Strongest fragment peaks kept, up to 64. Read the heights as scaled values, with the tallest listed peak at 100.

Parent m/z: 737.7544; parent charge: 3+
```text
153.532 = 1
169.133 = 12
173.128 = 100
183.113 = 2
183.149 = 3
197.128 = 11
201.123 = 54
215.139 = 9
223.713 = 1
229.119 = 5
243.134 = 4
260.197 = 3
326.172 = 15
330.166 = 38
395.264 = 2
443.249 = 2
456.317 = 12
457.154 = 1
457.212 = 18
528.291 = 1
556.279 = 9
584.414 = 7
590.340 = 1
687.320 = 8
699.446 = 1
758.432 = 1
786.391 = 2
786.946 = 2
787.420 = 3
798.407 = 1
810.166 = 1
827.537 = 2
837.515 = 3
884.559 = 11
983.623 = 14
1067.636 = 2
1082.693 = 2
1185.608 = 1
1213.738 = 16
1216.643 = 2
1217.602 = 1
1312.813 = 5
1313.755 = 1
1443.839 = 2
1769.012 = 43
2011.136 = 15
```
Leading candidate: TVELPVEMVMVVGKDKPVIK
Chance of being right: 0.99
Mass error: -0.2 ppm | Intensity explained: 94% | Bonds covered: 15 of 19 | Species: Nitrososphaera viennensis | Measured neutral mass: 2210.241 Da | Stretches of unproven order: T1-V2, P5-V6, P17-V18, I19-K20
Peaks accounted for: 260.197 y2; 456.317 y4; 584.414 y5; 699.446 y6; 827.537 y7; 884.559 y8; 983.623 y9; 1082.693 y10; 1213.738 y11; 1312.813 y12; 1443.839 y13; 786.946 y14²⁺; 1769.012 y16; 2011.136 y18; 201.123 b2; 330.166 b3; 443.249 b4; 183.113 b2-H2O; 173.128 a2; 169.133 internal-PV-CO; 197.128 internal-PV; 215.139 internal-EL-CO; 229.119 internal-VE; 243.134 internal-EL; 326.172 internal-PVE; 457.212 internal-PVEM; 556.279 internal-PVEMV; 687.320 internal-PVEMVM

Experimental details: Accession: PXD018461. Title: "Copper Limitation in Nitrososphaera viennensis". The biological material was derived from Nitrososphaera viennensis EN76. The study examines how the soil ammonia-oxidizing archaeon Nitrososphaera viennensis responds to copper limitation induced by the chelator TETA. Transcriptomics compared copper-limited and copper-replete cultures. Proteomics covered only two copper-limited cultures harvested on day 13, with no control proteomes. The sample: strain: EN76; material: cells; treatment: copper limitation (TETA chelator); time: 13 days; extract: TRIzol protein extract. Digestion was done with trypsin. The experiment used Q Exactive Plus as its mass spectrometer. The software merged each recognised isotope cluster into one peak at charge 1.